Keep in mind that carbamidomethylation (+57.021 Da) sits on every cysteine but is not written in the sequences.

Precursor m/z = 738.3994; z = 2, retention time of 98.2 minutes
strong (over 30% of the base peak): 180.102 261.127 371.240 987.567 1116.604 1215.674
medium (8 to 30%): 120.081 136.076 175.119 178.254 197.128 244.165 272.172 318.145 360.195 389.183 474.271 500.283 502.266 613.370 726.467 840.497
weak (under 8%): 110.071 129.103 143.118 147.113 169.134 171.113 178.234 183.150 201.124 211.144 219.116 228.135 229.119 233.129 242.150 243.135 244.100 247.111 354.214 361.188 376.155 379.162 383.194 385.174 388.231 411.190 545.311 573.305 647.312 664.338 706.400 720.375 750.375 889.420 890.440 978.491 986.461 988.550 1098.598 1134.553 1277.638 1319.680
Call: LM[+15.9949]VEFNLLEPVR
Estimated probability: 99%
Alternatives: -
Chemical formula: C67H110N16O19S; Matched intensity: 56%; Bond coverage: 8 of 11; Measured neutral mass: 1474.784 Da; Order not fixed by the main ion series: L1-M2, N6-L7, P10-V11
Marked peaks:
120.08 → imm F
175.12 → y1
197.13 → b2-CH4SO
201.12 → VE-CO internal
219.12 → M[+15.9949]V-CO internal
228.14 → NL internal
229.12 → VE internal
233.13 → a2
243.14 → LE internal
247.11 → M[+15.9949]V internal
261.13 → b2
354.21 → y3-NH3
360.20 → b3
371.24 → y3
376.16 → M[+15.9949]VE internal
500.28 → y4
613.37 → y5
706.40 → prec-CH4SO^2
840.50 → y7
987.57 → y8
1098.60 → y9-H2O
1116.60 → y9
1215.67 → y10

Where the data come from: Species sampled: Moorella thermoacetica ATCC 39073. Sample conditions: strain: ATCC 39073. Protein cleavage by trypsin. Instrument = Orbitrap Fusion Lumos; fragmentation = HCD.